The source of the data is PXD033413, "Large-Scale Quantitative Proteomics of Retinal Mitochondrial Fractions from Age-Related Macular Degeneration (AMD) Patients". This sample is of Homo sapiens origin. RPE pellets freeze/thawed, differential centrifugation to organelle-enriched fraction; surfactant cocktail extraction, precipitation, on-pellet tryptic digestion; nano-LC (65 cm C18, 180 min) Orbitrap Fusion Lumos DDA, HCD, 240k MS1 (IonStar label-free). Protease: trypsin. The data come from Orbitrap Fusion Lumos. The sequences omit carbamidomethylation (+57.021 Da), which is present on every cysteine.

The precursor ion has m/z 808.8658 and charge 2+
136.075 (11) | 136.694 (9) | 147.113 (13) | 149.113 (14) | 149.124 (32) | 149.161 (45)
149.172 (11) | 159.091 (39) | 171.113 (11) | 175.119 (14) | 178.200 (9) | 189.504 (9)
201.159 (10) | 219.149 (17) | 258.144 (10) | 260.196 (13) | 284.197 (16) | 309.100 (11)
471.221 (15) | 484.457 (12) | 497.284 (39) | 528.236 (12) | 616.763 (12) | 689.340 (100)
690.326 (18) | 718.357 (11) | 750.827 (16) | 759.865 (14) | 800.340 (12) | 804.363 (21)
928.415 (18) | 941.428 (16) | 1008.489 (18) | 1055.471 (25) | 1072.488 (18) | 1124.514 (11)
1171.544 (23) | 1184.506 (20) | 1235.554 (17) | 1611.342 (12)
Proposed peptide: VFWENHDPTQGMR, probability 0.99
Modifications: none | Precursor mass error: -1.9 ppm | Backbone bonds with an ion: 6 of 12 | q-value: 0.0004 | Protein match: Mitochondrial peptide methionine sulfoxide reductase (MSRA, Q9UJ68) | Position in protein: 136-148 | Organism: Homo sapiens | Residues whose order the peaks leave open: V1-W3, P8-M12
Matched peaks: 175.12 (y1), 689.34 (y6), 804.36 (y7), 941.43 (y8), 471.22 (y8++), 1055.47 (y9), 528.24 (y9++), 1184.51 (y10), 750.83 (y12-NH3++), 219.15 (a2), 800.34 (p-NH3++), 159.09 (W immonium)